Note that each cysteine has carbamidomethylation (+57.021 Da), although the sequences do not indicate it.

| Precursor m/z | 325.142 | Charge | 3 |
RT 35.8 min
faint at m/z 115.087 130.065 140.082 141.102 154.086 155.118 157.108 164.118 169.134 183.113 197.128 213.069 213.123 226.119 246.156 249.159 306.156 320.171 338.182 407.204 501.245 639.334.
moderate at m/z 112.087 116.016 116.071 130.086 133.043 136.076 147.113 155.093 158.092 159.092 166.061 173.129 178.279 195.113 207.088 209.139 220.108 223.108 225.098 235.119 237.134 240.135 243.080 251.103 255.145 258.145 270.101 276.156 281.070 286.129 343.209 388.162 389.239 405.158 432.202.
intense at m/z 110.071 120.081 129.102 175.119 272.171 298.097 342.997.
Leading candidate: HCPFCPR (prob. 95%)
PTMs: only the fixed ones
Molecular formula: C41H60N14O10S2
Theoretical neutral mass: 972.4058 Da
Bonds covered: 4 of 6
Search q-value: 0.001
Source protein: Zinc finger transcription factor Trps1 (Trps1, Q925H1)
Observed mass: 972.404 Da
Peak labels: [(110.071, "immonium H"), (112.087, "immonium R-NH3"), (120.081, "immonium F"), (133.043, "immonium C(cam)"), (157.108, "y1-H2O"), (158.092, "y1-NH3"), (175.119, "y1"), (255.145, "y2-NH3"), (270.101, "a2"), (272.171, "y2"), (298.097, "b2"), (405.158, "int. CPF"), (432.202, "y3")]

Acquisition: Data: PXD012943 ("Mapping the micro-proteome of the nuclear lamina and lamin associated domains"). Species of origin: Mus musculus. The protease used was trypsin. Spectra were recorded on LTQ Orbitrap using HCD fragmentation.